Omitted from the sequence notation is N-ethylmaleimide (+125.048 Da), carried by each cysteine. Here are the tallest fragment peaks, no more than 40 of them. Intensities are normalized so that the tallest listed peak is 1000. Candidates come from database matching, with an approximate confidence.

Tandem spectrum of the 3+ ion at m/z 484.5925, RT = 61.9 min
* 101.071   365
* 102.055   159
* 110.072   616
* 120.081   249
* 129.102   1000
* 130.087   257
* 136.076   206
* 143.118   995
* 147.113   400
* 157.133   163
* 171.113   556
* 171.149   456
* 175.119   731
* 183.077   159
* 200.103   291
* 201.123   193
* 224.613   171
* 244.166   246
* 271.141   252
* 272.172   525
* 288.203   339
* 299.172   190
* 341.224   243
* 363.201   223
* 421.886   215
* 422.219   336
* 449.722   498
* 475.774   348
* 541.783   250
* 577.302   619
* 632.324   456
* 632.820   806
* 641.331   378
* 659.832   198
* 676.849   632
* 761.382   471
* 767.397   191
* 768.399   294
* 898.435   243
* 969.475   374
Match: VAQALAHSQEELR - 99%
Mods: none
Calculated monoisotopic mass: 1450.7528 Da
Precursor error: +1.9 ppm
Bonds covered: 9 of 12
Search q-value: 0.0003
From protein: Liprin-alpha, isoform E (Liprin-alpha, M9PCD4)
Protein's organism: Drosophila melanogaster
Observed mass: 1450.756 Da
What each peak is:
143.118  a2
632.820  y11-NH3++
175.119  y1
676.849  y12++
577.302  y10++
110.072  immonium H
171.113  b2
449.722  y7++
761.382  y6
632.324  y11-H2O++
641.331  y11++
969.475  y8
101.071  immonium Q
288.203  y2
200.103  internal-AQ
271.141  internal-AQA
541.783  y9++
898.435  y7
299.172  b3
102.055  immonium E

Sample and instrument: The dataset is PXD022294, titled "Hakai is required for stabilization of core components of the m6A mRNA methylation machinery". Organism: Drosophila melanogaster. Recorded for this sample: strain: S2R+; material: cells; genotype: control knockdown (lacZ dsRNA). Protease: trypsin. Acquisition: HCD on Q Exactive Plus.